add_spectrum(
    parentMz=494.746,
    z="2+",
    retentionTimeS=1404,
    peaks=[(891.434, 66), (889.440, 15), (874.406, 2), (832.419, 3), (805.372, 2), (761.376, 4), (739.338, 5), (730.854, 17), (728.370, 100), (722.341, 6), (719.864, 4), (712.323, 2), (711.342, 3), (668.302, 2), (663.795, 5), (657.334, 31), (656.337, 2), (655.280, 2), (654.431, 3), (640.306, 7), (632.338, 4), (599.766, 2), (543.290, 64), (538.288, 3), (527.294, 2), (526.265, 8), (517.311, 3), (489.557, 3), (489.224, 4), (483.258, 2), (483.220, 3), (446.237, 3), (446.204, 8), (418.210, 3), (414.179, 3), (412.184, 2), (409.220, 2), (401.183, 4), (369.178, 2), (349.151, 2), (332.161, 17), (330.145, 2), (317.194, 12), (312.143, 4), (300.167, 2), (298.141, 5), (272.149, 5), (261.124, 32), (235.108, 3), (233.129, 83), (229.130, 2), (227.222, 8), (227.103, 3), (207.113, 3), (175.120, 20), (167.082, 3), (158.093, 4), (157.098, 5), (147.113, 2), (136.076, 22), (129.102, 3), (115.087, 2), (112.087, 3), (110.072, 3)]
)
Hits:
1. PYANPEAAR 0.99
Molecular formula: C43H65N13O14; Calculated monoisotopic mass: 987.4774 Da; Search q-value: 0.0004; Organism: Danio rerio; Neutral mass: 987.477 Da; Stretches of unproven order: none
Matched peaks:
175.12  y1
317.19  y3
446.24  y4
543.29  y5
272.15  y5²⁺
657.33  y6
728.37  y7
891.43  y8
261.12  b2
332.16  b3
446.20  b4
158.09  y1-NH3
229.13  y2-NH3
300.17  y3-NH3
526.27  y5-NH3
640.31  y6-NH3
711.34  y7-NH3
874.41  y8-NH3
655.28  b6-NH3
233.13  a2
418.21  a4
207.11  internal YA-CO
227.10  internal PE
235.11  internal YA
298.14  internal PEA
349.15  internal YAN
369.18  internal PEAA
412.18  internal ANPE
112.09  R-NH3 immonium
136.08  Y immonium

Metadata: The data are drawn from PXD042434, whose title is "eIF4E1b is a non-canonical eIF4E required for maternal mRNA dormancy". Taxonomy: Danio rerio. Proteolytic enzyme: trypsin. Dissociation method: HCD.